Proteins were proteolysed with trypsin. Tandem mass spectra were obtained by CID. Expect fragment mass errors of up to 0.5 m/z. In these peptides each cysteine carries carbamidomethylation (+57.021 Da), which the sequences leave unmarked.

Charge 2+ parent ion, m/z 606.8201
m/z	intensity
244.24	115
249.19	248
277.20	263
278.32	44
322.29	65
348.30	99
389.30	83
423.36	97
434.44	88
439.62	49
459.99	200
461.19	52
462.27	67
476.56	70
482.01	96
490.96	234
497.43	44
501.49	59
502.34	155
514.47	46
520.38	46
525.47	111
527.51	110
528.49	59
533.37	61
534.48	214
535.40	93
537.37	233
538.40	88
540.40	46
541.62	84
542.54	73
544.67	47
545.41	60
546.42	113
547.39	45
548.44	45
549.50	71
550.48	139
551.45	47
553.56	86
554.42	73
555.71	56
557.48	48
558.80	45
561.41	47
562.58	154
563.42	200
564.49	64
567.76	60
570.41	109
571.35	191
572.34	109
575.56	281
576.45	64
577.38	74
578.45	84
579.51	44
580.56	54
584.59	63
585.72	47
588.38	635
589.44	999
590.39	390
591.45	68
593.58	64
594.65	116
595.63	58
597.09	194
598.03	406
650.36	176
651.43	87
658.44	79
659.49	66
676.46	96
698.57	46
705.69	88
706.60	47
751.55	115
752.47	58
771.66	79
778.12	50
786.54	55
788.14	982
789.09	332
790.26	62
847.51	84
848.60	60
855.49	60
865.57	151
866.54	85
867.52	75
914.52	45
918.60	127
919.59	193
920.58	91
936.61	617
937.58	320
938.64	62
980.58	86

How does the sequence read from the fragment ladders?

A precursor at m/z 606.8201 with charge 2+ means a neutral mass of 1211.626 Da.

The y series goes from the C-terminus, and its starting value is water plus a proton (19.018):
y2 322.29: +303.27 = tentatively F + R, or M(+15.99) + R, order unknown
y3 423.36: +101.07 = T
y4 537.37: +114.01 = N
y5 650.36: +112.99 = L/I
y6 751.55: +101.19 = T
y7 865.57: +114.02 = N
y8 936.61: +71.04 = A
Beyond the last y ion, up to the whole peptide (MH+): 276.02 = tentatively E + F, or E + M(+15.99), or L/I + Y, order unknown

We read the b series from the N-terminus, starting from a proton (1.007):
b2 277.20: +276.19 = tentatively E + F, or E + M(+15.99), or L/I + Y, order unknown
b3 348.30: +71.10 = A
b4 462.27: +113.97 = N
b5 563.42: +101.15 = T
b6 676.46: +113.04 = L/I

Partial sequence: [276.19]ANTLNT[303.27]. L is written for L/I.

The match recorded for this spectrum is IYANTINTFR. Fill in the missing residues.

The gap of 276.19 is IY, calculated 276.147.
The gap of 303.27 is FR, calculated 303.170.
The peptide's calculated mass is 1211.630 Da.

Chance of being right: 0.99
Matched peaks:
| m/z | ion |
|---|---|
| 249.19 | a_2 |
| 277.20 | b_2 |
| 322.29 | y_2 |
| 348.30 | b_3 |
| 423.36 | y_3 |
| 462.27 | b_4 |
| 520.38 | y_4-NH3 |
| 537.37 | y_4 |
| 538.40 | y_4 13C |
| 545.41 | b_5-H2O |
| 546.42 | b_5-NH3 |
| 547.39 | b_5-NH3 13C |
| 550.48 | y_9 2+ |
| 563.42 | b_5 |
| 564.49 | b_5 13C |
| 598.03 | p-H2O 2+ |
| 650.36 | y_5 |
| 651.43 | y_5 13C |
| 658.44 | b_6-H2O |
| 676.46 | b_6 |
| 751.55 | y_6 |
| 752.47 | y_6 13C |
| 847.51 | y_7-H2O |
| 865.57 | y_7 |
| 866.54 | y_7 13C |
| 918.60 | y_8-H2O |
| 919.59 | y_8-NH3 |
| 920.58 | y_8-NH3 13C |
| 936.61 | y_8 |
| 937.58 | y_8 13C |